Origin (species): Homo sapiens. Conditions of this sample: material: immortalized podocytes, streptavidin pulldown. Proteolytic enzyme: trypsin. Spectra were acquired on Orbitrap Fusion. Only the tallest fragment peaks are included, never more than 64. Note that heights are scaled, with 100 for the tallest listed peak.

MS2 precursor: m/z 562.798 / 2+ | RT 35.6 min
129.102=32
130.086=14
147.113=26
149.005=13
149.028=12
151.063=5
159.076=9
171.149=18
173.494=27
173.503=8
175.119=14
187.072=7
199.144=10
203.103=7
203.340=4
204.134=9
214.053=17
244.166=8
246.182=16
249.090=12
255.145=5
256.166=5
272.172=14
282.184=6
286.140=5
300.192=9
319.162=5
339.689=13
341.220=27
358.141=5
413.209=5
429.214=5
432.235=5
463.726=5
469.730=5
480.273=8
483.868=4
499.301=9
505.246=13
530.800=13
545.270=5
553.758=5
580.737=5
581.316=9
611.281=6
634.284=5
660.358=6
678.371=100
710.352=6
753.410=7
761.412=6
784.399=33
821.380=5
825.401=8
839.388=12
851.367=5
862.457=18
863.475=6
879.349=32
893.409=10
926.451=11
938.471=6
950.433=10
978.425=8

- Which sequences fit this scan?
  VVTM[+15.9949]PTAHPR, 99%

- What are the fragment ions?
  m/z 171.149: a2
m/z 175.119: y1
m/z 199.144: b2
m/z 255.145: y2-NH3
m/z 272.172: y2
m/z 282.184: b3-H2O
m/z 300.192: b3
m/z 339.689: y6++
m/z 413.209: y7++
m/z 429.214: b4-H2O
m/z 463.726: y8++
m/z 480.273: y4
m/z 530.800: parent-CH4SO++
m/z 581.316: y5
m/z 660.358: y6-H2O
m/z 678.371: y6
m/z 825.401: y7
m/z 862.457: y8-CH4SO
m/z 926.451: y8

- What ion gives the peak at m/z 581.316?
  The ion y5 accounts for m/z 581.316: the last 5 residues (TAHPR), charge 1+.

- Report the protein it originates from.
  Treacle protein (TCOF1, Q13428), residues 1021 to 1030.